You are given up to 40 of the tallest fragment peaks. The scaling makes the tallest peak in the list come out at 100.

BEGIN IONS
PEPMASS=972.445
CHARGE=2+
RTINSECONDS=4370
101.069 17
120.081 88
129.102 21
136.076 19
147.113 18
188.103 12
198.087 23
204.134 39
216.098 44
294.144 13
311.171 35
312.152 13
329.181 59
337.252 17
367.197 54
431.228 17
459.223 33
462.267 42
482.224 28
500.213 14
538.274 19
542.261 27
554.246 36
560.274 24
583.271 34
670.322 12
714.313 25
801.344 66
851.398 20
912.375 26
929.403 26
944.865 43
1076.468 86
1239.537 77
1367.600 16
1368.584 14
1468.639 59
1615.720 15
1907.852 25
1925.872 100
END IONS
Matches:
#1 QSLFTQYFQSMTDYGK | 0.99
PTMs: none
Formula: C88H126N20O28S
Backbone bonds with an ion: 14 of 15
Protein: Apolipoprotein A-II (Apoa2, P09813)
Protein positions: 31-46
Organism: Mus musculus
Precursor neutral mass: 1942.875 Da
Cleavage: one end was not made by the enzyme
Stretches of unproven order: Q1-S2
Peak assignments:
y1 +K: 147.113
y2 +G: 204.134
y3 +Y: 367.197
y4 +D: 482.224
y5 +T: 583.271
y6 +M: 714.313
y7 +S: 801.344
y8 +Q: 929.403
y9 +F: 1076.468
y10 +Y: 1239.537
y11 +Q: 1367.600
y12 +T: 1468.639
y13 +F: 1615.720
b2 +QS: 216.098
b3 +L: 329.181
y1-H2O: 129.102
y8-NH3: 912.375
b2-H2O: 198.087
b3-H2O: 311.171
b3-NH3: 312.152
b4-NH3: 459.223
b5-NH3: 560.274
b7-NH3: 851.398
a2: 188.103
imm F: 120.081
imm Y: 136.076

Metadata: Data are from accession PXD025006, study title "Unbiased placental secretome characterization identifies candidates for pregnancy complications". The biological source of the sample is Mus musculus. Protein digestion was performed with trypsin. Instrument: Q Exactive.